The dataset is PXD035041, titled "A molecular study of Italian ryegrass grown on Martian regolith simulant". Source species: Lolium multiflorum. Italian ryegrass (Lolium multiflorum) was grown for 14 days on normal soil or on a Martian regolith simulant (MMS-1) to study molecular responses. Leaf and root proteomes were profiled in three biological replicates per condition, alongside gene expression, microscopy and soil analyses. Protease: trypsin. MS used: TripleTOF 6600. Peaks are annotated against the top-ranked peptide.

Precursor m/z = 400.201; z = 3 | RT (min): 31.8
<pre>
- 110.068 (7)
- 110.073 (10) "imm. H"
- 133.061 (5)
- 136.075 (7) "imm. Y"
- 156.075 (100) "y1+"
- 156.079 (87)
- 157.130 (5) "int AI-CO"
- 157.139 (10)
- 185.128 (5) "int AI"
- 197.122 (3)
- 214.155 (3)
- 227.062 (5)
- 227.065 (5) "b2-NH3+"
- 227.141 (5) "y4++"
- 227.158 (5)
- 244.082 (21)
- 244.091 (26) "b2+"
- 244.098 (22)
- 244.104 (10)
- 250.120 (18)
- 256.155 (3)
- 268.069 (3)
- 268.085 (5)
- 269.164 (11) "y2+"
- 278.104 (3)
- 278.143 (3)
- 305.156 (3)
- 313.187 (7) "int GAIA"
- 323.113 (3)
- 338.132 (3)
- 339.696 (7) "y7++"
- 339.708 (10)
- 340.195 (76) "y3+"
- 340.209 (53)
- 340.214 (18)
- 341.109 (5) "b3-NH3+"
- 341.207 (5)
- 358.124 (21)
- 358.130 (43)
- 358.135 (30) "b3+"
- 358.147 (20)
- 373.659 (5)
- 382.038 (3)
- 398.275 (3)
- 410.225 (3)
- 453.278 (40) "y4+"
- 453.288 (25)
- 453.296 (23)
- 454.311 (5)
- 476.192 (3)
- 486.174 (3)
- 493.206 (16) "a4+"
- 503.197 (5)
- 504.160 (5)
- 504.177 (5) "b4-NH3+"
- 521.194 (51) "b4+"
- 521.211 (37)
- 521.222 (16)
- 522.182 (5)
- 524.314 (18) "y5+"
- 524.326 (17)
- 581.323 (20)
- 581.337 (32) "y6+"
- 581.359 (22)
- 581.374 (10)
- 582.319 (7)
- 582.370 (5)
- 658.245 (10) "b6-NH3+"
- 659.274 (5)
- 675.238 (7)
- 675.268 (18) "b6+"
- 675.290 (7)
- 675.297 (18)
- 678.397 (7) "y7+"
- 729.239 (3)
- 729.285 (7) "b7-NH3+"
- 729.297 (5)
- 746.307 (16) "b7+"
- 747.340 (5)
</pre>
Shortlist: {"DQNYPGAIAIH": 0.99}
Mods: none
Bonds covered: 9 of 10
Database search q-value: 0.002
Protein's organism: Achromobacter lyticus
Termini: one end was not made by the enzyme
Order not fixed by the main ion series: D1-Q2